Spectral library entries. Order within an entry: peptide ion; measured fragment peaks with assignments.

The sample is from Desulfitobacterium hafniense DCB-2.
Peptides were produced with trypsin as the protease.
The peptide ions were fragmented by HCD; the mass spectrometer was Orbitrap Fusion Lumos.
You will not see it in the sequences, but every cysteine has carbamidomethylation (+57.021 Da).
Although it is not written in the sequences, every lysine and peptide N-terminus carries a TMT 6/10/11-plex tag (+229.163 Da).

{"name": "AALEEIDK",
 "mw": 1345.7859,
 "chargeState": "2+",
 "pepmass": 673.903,
 "mass": [173.150,175.119,176.160,178.253,186.153,188.160,230.171,230.178,273.213,301.208,344.251,359.241,372.246,376.277,457.336,485.330,491.305,586.379,604.389,614.373,715.421,733.432,743.416,828.506,844.463,856.500,862.474,971.528,975.559,988.478,989.539,1046.596,1117.634,1171.651,1174.662,1188.672,1189.671,1191.593,1191.680,1192.678],
 "y": [4.67,5.63,4.18,6.36,5.98,9.94,100.00,4.56,26.86,44.59,14.34,4.57,50.98,63.55,9.48,28.31,18.90,8.49,15.46,36.98,15.54,15.90,51.32,4.12,3.78,14.04,16.19,36.56,14.29,5.54,9.42,18.73,11.70,5.33,4.23,30.88,37.11,4.56,19.39,22.24],
 "annotation": ["","","","","","","cleaved tag","","a(1)","b(1)","a(2)","","b(2)","y(1)","a(3)","b(3)","y(2)","y(3)-H2O","y(3)","b(4)","y(4)-H2O","y(4)","b(5)","a(6)","y(5)-H2O","b(6)","y(5)","b(7)","y(6)","","","y(7)","","","","","","","",""]}
Certainty: high, 99%

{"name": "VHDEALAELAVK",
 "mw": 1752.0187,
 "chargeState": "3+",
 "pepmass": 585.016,
 "mass": [157.134,185.129,201.088,219.656,230.171,233.653,291.167,301.245,314.172,316.115,329.240,341.691,355.689,358.230,376.277,377.210,382.202,391.207,429.268,433.752,447.750,466.300,475.347,483.269,486.290,546.384,547.790,557.364,581.327,659.469,700.386,710.370,753.413,781.408,788.512,859.549,866.497,894.492,965.529,1094.573],
 "y": [4.93,6.34,8.31,4.64,20.10,7.61,22.19,3.76,6.10,4.20,8.64,11.91,53.32,6.33,49.37,3.47,6.10,100.00,6.53,11.55,21.48,11.18,48.63,12.68,35.11,53.81,6.82,16.77,15.27,19.92,4.45,18.62,5.82,40.38,9.97,7.04,3.70,13.60,8.35,8.51],
 "annotation": ["int. AL-CO","int. AL","int. EA","","cleaved tag","b(2)++","b(3)++","a(1)","int. EAL","int. DEA","b(1)","","b(4)++","","y(1)","","b(5)-H2O++","b(5)++","","","b(6)++","b(2)","y(2)","b(7)++","","y(3)","b(8)++","","b(3)","y(4)","","b(4)","a(5)","b(5)","y(5)","y(6)","a(6)","b(6)","b(7)","b(8)"]}
Certainty: high, 99%

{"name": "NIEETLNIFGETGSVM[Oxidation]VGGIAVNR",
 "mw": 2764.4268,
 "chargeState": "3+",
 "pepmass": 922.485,
 "mass": [120.081,175.119,178.251,200.140,228.135,230.170,272.136,289.162,299.172,344.214,388.231,399.714,408.720,456.257,457.298,459.268,578.826,586.341,629.374,686.396,715.384,772.405,785.464,798.421,816.432,868.502,911.505,929.516,932.501,967.570,1015.565,1043.560,1054.602,1111.624,1156.644,1175.621,1212.672,1303.710,1398.735,1545.804],
 "y": [11.87,12.81,16.70,5.86,10.23,5.75,8.28,11.25,6.08,11.99,7.43,7.79,7.79,7.60,15.04,15.84,10.86,25.56,7.50,35.99,40.84,6.67,26.73,24.98,62.26,29.83,9.23,37.62,9.03,10.88,12.49,100.00,12.67,29.17,25.44,6.38,16.31,6.88,19.38,9.36],
 "annotation": ["imm. F","y(1)","","int. LN-CO","int. LN","cleaved tag","y(2)-NH3","y(2)","int. GGIA","b(1)","y(3)","","","","b(2)","y(4)","","b(3)","y(6)","y(7)","b(4)","","y(8)","b(5)-H2O","b(5)","y(9)-CH4SO","b(6)-H2O","b(6)","y(9)","y(10)-CH4SO","a(7)","b(7)","y(11)-CH4SO","y(12)-CH4SO","b(8)","y(12)","y(13)-CH4SO","b(9)","y(15)-CH4SO","y(16)-CH4SO"]}
Certainty: high, 99%

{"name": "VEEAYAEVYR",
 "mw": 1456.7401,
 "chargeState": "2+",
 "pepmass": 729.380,
 "mass": [136.077,158.093,175.120,188.161,201.088,206.094,230.172,235.109,235.146,259.094,301.246,321.158,329.241,330.132,338.184,364.153,430.289,435.190,437.254,458.285,559.333,587.328,630.370,637.334,658.366,793.435,800.398,821.430,871.436,892.467,993.515,1000.479,1021.510,1120.579,1129.522,1228.590,1282.602,1299.628,1300.627,1303.635],
 "y": [67.44,17.62,68.37,13.78,15.01,16.37,100.00,11.73,9.96,9.13,34.15,35.75,30.55,13.82,15.37,15.26,9.73,9.27,38.79,32.15,14.77,48.41,10.05,10.62,86.31,15.87,12.81,71.38,37.74,57.35,12.77,29.85,77.84,12.94,39.58,18.81,21.15,67.32,93.58,14.06],
 "annotation": ["imm. Y","y(1)-NH3","y(1)","","int. EA","","cleaved tag","int. AY","","int. EE","a(1)","y(2)-NH3","b(1)","int. EEA","y(2)","int. EAY","a(2)","int. EAYA","y(3)","b(2)","a(3)","b(3)","a(4)","y(5)","b(4)","a(5)","y(6)","b(5)","y(7)","b(6)","a(7)","y(8)","b(7)","b(8)","y(9)","","","","",""]}
Certainty: high, 99%